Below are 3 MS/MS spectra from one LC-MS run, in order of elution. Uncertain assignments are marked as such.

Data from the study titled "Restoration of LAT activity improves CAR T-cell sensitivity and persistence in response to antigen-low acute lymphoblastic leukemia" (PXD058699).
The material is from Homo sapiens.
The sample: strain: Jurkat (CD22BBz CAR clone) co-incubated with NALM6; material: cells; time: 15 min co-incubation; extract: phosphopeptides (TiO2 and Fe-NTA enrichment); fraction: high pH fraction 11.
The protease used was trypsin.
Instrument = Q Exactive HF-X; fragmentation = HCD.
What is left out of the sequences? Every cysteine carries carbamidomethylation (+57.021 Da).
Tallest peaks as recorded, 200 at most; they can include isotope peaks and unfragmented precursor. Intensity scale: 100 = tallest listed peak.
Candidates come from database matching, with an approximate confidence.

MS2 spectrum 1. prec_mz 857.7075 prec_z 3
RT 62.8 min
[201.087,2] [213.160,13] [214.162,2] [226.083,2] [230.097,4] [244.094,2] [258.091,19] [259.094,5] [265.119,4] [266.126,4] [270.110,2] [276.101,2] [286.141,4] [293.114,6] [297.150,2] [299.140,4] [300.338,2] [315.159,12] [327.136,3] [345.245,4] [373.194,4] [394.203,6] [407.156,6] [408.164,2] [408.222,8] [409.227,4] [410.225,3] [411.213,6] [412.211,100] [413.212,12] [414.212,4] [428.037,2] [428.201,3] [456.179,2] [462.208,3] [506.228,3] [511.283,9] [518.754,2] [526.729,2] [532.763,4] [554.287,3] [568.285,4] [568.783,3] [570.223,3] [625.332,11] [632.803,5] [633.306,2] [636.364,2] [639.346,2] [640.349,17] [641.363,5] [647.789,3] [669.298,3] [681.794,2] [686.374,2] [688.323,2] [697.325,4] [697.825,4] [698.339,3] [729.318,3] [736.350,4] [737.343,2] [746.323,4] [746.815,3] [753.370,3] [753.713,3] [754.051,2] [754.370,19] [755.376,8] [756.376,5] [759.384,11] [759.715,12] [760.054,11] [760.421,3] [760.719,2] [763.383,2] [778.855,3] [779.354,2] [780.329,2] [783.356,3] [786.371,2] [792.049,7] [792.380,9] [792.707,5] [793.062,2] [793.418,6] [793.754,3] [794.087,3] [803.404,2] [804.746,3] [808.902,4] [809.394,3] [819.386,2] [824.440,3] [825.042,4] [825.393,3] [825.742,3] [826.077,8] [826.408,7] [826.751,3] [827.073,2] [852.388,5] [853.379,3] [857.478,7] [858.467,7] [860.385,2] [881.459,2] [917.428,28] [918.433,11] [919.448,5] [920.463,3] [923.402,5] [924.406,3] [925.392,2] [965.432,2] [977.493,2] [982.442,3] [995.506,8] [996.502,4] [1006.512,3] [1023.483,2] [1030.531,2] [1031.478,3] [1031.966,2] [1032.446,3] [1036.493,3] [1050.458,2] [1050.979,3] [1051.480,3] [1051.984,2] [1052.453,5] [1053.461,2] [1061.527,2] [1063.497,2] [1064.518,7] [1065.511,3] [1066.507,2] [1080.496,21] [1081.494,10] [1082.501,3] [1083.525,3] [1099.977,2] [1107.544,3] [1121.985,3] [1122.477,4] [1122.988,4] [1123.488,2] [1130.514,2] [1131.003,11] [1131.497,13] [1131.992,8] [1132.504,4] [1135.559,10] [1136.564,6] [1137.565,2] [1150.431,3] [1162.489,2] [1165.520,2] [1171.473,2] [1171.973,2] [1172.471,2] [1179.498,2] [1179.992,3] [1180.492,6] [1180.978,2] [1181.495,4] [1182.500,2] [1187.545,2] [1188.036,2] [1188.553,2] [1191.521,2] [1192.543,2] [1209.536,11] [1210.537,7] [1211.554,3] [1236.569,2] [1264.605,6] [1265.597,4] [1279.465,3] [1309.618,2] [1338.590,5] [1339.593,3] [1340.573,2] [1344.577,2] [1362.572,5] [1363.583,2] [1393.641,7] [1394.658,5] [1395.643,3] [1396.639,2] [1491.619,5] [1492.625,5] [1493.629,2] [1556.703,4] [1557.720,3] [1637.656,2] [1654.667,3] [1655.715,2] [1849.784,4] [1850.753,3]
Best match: no peptide assigned

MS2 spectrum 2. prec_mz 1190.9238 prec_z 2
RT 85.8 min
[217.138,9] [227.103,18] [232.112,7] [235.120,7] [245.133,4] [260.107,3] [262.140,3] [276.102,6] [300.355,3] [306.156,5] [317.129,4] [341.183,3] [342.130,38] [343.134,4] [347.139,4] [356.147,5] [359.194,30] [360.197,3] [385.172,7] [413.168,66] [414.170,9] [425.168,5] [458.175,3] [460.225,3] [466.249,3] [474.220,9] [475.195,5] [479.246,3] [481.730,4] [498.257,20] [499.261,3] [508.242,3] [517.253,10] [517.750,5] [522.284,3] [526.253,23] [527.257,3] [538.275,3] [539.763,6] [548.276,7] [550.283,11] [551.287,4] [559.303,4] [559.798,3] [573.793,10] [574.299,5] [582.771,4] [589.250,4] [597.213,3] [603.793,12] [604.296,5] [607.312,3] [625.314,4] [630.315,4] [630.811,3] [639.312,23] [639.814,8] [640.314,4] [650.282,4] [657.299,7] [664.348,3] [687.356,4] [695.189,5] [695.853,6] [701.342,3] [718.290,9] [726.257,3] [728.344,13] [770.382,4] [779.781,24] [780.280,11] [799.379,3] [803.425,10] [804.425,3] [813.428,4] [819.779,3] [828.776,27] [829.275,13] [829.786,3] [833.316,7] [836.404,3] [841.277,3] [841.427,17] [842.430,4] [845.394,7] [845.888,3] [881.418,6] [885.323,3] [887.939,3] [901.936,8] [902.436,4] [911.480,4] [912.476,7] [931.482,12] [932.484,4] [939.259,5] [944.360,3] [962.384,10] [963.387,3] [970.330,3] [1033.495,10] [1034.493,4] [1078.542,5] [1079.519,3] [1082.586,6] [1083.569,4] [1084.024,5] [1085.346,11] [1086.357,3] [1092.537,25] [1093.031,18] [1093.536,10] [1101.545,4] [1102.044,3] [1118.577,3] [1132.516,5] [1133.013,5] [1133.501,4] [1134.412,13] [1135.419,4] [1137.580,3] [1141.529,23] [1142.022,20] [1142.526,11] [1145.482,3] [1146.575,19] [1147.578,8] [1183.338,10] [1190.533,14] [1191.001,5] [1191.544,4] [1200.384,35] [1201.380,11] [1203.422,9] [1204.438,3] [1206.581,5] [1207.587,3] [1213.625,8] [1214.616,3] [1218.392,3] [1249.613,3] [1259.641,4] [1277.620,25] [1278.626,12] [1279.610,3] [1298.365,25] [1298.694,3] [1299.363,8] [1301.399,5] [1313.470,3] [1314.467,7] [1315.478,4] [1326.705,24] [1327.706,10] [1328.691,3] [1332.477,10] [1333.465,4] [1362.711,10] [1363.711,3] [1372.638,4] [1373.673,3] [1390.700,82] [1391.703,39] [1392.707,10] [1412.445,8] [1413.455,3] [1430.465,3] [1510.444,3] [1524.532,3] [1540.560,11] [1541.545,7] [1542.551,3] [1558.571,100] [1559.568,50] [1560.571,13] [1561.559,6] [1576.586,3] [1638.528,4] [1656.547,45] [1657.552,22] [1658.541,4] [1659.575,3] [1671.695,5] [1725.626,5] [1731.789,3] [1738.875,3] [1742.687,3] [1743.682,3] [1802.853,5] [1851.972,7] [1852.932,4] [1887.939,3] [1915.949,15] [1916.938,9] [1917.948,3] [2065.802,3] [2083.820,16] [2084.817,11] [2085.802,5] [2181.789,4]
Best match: no peptide assigned

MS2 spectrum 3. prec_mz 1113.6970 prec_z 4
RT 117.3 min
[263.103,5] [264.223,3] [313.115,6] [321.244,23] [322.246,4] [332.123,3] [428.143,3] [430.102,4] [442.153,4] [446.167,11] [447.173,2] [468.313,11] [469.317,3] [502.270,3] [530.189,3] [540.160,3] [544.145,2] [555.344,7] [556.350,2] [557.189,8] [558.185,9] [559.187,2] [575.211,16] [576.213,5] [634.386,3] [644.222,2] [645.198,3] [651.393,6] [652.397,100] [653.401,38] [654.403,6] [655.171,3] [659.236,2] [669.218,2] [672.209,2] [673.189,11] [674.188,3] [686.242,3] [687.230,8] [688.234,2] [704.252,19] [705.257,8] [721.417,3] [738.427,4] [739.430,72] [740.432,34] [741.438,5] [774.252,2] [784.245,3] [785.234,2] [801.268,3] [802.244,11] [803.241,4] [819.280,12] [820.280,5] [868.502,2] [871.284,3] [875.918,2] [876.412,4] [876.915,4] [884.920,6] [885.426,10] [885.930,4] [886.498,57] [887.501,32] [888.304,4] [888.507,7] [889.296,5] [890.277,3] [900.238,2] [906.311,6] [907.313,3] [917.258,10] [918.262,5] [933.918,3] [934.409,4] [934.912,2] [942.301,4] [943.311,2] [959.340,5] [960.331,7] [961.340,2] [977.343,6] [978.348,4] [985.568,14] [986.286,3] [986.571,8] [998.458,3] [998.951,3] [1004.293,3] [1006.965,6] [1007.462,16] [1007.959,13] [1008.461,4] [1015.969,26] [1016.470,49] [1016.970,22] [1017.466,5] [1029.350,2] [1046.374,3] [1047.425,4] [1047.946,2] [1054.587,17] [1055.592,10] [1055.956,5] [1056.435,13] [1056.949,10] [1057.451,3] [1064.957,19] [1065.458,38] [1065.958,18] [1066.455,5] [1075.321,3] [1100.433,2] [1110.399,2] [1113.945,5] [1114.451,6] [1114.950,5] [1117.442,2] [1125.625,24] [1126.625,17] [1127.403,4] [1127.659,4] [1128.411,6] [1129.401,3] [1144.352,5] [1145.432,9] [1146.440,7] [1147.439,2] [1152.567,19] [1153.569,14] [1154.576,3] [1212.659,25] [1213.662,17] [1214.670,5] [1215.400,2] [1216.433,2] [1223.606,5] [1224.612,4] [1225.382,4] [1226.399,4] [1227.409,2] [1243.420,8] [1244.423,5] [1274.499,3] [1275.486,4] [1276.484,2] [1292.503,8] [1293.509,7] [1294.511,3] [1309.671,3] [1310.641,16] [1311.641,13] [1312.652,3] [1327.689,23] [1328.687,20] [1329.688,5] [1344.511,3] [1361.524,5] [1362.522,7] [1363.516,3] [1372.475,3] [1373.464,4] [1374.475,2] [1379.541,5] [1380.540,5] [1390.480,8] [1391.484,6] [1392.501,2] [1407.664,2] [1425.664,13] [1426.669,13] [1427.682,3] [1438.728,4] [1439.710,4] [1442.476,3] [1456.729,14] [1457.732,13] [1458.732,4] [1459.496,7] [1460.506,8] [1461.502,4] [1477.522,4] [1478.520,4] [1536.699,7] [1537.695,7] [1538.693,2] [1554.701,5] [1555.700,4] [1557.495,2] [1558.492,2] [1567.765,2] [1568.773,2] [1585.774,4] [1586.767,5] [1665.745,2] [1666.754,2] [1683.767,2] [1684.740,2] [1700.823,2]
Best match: unidentified